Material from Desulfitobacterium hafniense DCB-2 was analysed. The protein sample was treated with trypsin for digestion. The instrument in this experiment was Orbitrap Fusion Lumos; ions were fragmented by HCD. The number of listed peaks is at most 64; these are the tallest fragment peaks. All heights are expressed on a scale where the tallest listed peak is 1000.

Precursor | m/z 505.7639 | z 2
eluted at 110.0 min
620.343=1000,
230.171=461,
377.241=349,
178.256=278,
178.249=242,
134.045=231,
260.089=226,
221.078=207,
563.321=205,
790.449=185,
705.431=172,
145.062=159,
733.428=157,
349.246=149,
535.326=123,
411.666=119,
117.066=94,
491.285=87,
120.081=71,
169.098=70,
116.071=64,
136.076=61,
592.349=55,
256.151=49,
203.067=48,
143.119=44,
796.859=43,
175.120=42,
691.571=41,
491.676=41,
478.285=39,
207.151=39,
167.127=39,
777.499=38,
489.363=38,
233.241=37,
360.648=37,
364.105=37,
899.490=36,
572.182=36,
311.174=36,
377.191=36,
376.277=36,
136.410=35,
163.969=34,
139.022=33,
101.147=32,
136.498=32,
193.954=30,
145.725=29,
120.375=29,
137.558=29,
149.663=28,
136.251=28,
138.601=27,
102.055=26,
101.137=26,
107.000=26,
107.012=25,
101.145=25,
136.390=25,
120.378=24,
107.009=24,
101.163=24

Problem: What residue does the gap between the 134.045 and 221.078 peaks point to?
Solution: The spacing of 87.033 matches serine (S), whose residue mass is 87.032.

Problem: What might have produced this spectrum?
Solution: [+229.1629]-FWGLGSD
Match confidence: secure, 98%

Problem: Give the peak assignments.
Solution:
134.05	y1
221.08	y2
377.24	b1
563.32	b2
620.34	b3
733.43	b4
790.45	b5
203.07	y2-H2O
260.09	y3-H2O
349.25	a1
535.33	a2
592.35	a3
705.43	a4
117.07	int GS-CO
145.06	int GS
120.08	immonium F
230.17	cleaved tag

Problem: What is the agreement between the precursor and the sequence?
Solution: The expected m/z is 505.7609, making the error +6.0 ppm.

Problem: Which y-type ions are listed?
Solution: y1 and y2.